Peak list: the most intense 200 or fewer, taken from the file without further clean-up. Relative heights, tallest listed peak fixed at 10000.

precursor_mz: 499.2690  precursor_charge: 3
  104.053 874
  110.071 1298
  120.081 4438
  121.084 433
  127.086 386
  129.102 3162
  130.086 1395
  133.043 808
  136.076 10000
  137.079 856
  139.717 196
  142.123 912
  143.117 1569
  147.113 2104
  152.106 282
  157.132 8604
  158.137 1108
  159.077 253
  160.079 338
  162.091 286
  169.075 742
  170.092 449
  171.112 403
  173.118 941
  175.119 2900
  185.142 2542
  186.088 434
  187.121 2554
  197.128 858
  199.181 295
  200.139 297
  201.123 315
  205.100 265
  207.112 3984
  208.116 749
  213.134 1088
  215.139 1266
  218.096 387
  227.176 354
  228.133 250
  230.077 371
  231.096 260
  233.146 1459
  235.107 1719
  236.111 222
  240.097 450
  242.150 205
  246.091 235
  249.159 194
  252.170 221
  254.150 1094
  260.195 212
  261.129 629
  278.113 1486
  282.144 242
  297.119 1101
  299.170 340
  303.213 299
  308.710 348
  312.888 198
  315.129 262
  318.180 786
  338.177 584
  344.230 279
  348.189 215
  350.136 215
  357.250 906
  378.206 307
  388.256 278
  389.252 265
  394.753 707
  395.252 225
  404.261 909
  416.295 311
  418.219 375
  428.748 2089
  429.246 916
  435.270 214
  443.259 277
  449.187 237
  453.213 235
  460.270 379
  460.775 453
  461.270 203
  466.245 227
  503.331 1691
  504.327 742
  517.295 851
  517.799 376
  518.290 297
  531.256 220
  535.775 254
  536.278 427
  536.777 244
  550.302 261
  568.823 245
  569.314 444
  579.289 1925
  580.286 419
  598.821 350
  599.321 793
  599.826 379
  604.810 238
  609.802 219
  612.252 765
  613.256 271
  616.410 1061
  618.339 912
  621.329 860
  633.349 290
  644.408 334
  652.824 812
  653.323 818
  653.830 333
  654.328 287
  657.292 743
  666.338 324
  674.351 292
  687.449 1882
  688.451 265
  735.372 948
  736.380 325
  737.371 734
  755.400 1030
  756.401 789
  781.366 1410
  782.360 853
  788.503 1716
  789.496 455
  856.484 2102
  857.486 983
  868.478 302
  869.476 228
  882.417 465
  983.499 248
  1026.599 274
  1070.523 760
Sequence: EGIYNMTAIVTKR
Probability: 0.99
Lower-ranked matches: none
Formula: C65H110N18O20S; Calculated mass: 1494.7864 Da; Mass error: -0.9 ppm; Intensity explained: 25%; Backbone bonds with an ion: 10 of 12; Precursor neutral mass: 1494.785 Da; Residues the ladder does not order: E1-I3
Interpreted peaks:
  104.05 M immonium
  136.08 Y immonium
  137.08 Y immonium 13C
  159.08 a2
  175.12 y1
  252.17 y4(2+)
  282.14 b3-H2O
  303.21 y2
  308.71 y5(2+)
  344.23 y6(2+)
  394.75 y7(2+)
  395.25 y7(2+) 13C
  404.26 y3
  460.27 y8(2+)
  503.33 y4
  517.30 y9(2+)
  517.80 y9(2+) 13C
  598.82 y10(2+)
  616.41 y5
  652.82 b12-NH3(2+)
  653.32 b12-NH3(2+) 13C
  653.83 b12-NH3(2+) 13C2
  654.33 b12-NH3(2+) 13C3
  687.45 y6
  688.45 y6 13C
  788.50 y7

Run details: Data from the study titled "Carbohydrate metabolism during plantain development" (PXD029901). Sample source (organism): Musa AAB Group. Digestion protease: trypsin. The mass spectrometer was Q Exactive.